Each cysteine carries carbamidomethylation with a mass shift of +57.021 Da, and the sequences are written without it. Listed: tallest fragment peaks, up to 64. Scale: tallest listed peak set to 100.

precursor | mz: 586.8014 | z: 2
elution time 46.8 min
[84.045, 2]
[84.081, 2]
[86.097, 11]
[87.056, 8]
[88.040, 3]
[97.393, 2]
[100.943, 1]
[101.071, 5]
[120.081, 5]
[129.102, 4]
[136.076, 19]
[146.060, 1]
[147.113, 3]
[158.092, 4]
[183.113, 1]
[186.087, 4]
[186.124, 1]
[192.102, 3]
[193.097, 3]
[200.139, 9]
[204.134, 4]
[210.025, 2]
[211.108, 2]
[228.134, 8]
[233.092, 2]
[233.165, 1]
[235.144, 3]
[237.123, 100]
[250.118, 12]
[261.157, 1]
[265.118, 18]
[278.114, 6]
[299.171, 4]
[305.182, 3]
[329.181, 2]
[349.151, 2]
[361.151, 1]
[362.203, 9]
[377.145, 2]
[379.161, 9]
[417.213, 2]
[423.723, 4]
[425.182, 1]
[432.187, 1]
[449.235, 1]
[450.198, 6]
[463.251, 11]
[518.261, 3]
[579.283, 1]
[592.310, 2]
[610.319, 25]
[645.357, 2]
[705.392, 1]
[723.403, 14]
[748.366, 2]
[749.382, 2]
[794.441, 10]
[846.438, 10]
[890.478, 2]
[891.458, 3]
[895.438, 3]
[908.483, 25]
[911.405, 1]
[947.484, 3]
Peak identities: 147.11 [y1 +K] | 204.13 [y2 +G] | 305.18 [y3 +T] | 362.20 [y4 +G] | 463.25 [y5 +T] | 610.32 [y6 +F] | 723.40 [y7 +I] | 794.44 [y8 +A] | 908.48 [y9 +N] | 265.12 [b2 +TY] | 379.16 [b3 +N] | 450.20 [b4 +A] | 129.10 [y1-H2O] | 186.12 [y2-H2O] | 592.31 [y6-H2O] | 705.39 [y7-H2O] | 890.48 [y9-H2O] | 891.46 [y9-NH3] | 361.15 [b3-H2O] | 432.19 [b4-H2O] | 237.12 [a2] | 158.09 [internal NA-CO] | 186.09 [internal NA] | 233.17 [internal IF-CO] | 250.12 [internal YN-CO] | 261.16 [internal IF] | 278.11 [internal YN] | 299.17 [internal NAI] | 349.15 [internal YNA] | 84.08 [K-NH3 immonium] | 86.10 [L/I immonium] | 87.06 [N immonium] | 120.08 [F immonium] | 136.08 [Y immonium]
Candidate sequences: {"TYNAIFTGTGK": "confident"}
PTMs: none
Calculated mass: 1171.5873 Da
Bonds covered: 9 of 10
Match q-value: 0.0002
Protein: Uncharacterized protein (PLOB_00044706, A0ABN8PKG7)
Location: 38-48
Protein's organism: Porites lobata
Neutral mass: 1171.588 Da
Order not fixed by the main ion series: T1-Y2

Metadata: The analysed material came from Porites lobata. Reciprocal transplant experiment with lobe coral colonies from a polluted nearshore site and a less polluted offshore site, testing whether the populations are locally adapted. Fragments of three colonies per population were back- or cross-transplanted for 30 days (4 origin-by-site treatments) and the coral host proteome was compared. Experimental condition: material: coral fragment; extract: host S9 post-mitochondrial protein fraction, tryptic digest. Protein cleavage by trypsin. Peptides were fragmented with HCD and the spectra were recorded on Q Exactive.